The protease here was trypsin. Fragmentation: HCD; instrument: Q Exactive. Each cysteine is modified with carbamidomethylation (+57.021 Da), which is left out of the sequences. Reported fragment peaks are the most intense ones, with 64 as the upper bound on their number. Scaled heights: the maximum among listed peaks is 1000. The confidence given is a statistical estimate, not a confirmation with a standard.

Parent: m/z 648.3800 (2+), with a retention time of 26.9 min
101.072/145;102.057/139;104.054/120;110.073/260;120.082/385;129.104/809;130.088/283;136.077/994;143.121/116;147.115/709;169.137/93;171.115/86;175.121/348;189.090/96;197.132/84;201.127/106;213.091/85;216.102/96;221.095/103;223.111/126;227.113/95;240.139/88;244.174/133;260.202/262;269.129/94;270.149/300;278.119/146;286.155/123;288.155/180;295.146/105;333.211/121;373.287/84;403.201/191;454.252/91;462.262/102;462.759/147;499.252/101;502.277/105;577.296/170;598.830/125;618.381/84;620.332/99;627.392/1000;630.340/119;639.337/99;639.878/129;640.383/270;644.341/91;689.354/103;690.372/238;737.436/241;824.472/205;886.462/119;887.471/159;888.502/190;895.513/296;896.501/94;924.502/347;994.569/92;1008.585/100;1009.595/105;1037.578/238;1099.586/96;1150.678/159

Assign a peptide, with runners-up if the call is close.
* SSLLASPGHISVK [almost certain, 99%]

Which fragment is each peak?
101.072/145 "?";102.057/139 "?";104.054/120 "?";110.073/260 "Imm-H";120.082/385 "?";129.104/809 "y1-H2O";130.088/283 "y1-NH3";136.077/994 "?";143.121/116 "?";147.115/709 "y1";169.137/93 "?";171.115/86 "?";175.121/348 "?";189.090/96 "?";197.132/84 "?";201.127/106 "?";213.091/85 "?";216.102/96 "?";221.095/103 "?";223.111/126 "?";227.113/95 "?";240.139/88 "?";244.174/133 "?";260.202/262 "?";269.129/94 "?";270.149/300 "b3-H2O";278.119/146 "?";286.155/123 "?";288.155/180 "b3";295.146/105 "?";333.211/121 "y3";373.287/84 "?";403.201/191 "?";454.252/91 "?";462.262/102 "?";462.759/147 "?";499.252/101 "?";502.277/105 "?";577.296/170 "?";598.830/125 "?";618.381/84 "?";620.332/99 "?";627.392/1000 "?";630.340/119 "?";639.337/99 "?";639.878/129 "?";640.383/270 "y6";644.341/91 "?";689.354/103 "?";690.372/238 "?";737.436/241 "y7";824.472/205 "y8";886.462/119 "?";887.471/159 "?";888.502/190 "?";895.513/296 "y9";896.501/94 "?";924.502/347 "?";994.569/92 "?";1008.585/100 "y10";1009.595/105 "y10 isotope";1037.578/238 "?";1099.586/96 "?";1150.678/159 "?"

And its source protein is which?
Extended synaptotagmin-2 (ESYT2, A0FGR8), residues 738 to 750.